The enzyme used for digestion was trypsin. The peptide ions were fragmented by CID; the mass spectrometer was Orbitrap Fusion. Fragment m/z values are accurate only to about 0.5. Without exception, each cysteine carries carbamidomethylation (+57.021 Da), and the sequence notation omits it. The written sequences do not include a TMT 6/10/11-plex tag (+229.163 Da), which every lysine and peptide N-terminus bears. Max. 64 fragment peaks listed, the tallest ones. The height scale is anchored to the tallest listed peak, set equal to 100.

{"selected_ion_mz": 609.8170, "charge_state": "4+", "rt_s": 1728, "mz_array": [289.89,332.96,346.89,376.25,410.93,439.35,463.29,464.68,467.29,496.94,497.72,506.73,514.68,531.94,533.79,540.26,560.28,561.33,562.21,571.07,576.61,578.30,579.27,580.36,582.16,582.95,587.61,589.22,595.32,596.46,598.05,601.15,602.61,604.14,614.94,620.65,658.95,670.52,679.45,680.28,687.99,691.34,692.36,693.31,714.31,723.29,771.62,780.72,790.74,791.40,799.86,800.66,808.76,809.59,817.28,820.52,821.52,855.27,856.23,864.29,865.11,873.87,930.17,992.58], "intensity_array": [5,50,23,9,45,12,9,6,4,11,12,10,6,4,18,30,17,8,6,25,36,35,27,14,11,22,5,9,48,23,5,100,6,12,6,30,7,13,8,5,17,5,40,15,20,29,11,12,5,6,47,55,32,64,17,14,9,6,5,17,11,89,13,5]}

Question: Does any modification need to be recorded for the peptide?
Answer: No reportable modification.

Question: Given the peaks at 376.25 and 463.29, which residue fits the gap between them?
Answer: The separation is 87.04, consistent with serine (S) at residue mass 87.03.

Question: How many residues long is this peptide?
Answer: Residues: 17.

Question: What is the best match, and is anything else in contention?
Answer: YWIQGDSESEAHLLDSK - very high

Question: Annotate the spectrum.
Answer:
mz,ion
376.25,y1
463.29,y2
506.73,y7^2+
560.28,y3-H2O
578.30,y3
614.94,y9^2+
679.45,y10^2+
691.34,y4
692.36,b3
693.31,b3 isotope
723.29,y11^2+
780.72,y12^2+
808.76,y13^2+
817.28,b12^2+
820.52,b4
821.52,b4 isotope
873.87,b13^2+
930.17,b14^2+
992.58,b6

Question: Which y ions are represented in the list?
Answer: y1, y2, y3, y4, y7, y9, y10, y11, y12 and y13.

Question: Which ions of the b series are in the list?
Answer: b3, b4, b6, b12, b13 and b14.